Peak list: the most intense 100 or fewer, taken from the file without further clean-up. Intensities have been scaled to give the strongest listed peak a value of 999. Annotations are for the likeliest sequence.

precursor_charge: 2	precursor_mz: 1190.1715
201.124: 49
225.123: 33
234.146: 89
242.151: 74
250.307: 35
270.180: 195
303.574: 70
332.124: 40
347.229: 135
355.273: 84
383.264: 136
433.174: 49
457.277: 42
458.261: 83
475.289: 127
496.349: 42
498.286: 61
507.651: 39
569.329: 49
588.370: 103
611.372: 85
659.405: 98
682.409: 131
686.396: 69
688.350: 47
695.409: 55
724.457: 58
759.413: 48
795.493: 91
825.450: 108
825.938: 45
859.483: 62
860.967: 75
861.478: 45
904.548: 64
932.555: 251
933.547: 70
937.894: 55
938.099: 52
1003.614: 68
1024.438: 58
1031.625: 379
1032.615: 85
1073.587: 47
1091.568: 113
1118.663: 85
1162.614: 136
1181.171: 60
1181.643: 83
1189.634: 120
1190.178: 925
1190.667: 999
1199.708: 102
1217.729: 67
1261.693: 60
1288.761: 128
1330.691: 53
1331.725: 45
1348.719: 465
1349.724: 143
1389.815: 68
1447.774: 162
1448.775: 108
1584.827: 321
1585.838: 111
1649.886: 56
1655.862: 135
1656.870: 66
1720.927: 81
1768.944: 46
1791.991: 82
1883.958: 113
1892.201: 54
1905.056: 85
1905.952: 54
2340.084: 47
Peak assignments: y2+ +SK (234.15), y3+ +L (347.23), y4+ +Q (475.29), y5+ +L (588.37), y6+ +A (659.41), y8+ +EA (859.48), y10+ +TM (1091.57), y11+ +A (1162.61), y12+ +V (1261.69), y13+ +S (1348.72), y14+ +V (1447.77), y15+ +H (1584.83), y16+ +A (1655.86), y17+ +L (1768.94), y18+ +D (1883.96), b3+ +LGV (270.18), b4+ +I (383.26), b5+ +I (496.35), b6+ +D (611.37), b7+ +L (724.46), b8+ +A (795.49), b9+ +H (932.56), b10+ +V (1031.63), b11+ +S (1118.66), b12+ +V (1217.73), b13+ +A (1288.76), b14+ +T (1389.82), b14++ (695.41), b16+ +ME (1649.89), b16++ (825.45), b17+ +A (1720.93), b17++ (860.97), b18+ +A (1791.99), b19+ +L (1905.06), b21++ +QL (1073.59), y4-H2O+ (457.28), y4-NH3+ (458.26), y13-H2O+ (1330.69), b12-H2O+ (1199.71), b14-H2O++ (686.40), a4+ (355.27), precursor-H2O++ (1181.17), precursor-NH3++ (1181.64), LS internal (201.12), LQ internal (242.15), ATME internal (433.17), y13+ isotope (1349.72), y14+ isotope (1448.78), y15+ isotope (1585.84), y16+ isotope (1656.87)
Call: LGVIIDLAHVSVATMEAALQLSK (0.99)
PTMs: none
Theoretical neutral mass: 2378.3243 Da
Explained intensity: 62%
Bond coverage: 19 of 22
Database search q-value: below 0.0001
Species: Bos taurus
Order not fixed by the main ion series: L1-V3, S22-K23

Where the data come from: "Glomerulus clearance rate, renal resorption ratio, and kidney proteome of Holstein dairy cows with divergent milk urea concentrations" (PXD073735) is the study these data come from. Sample from Bos taurus. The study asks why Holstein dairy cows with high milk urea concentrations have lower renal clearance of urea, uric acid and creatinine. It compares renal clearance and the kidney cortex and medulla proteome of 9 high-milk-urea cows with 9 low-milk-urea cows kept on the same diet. Sample details: strain: German Holstein; material: kidney cortex and medulla; medium: total mixed ration, 15% crude protein. The enzyme used for digestion was trypsin. Tandem mass spectra were obtained on Q Exactive HF.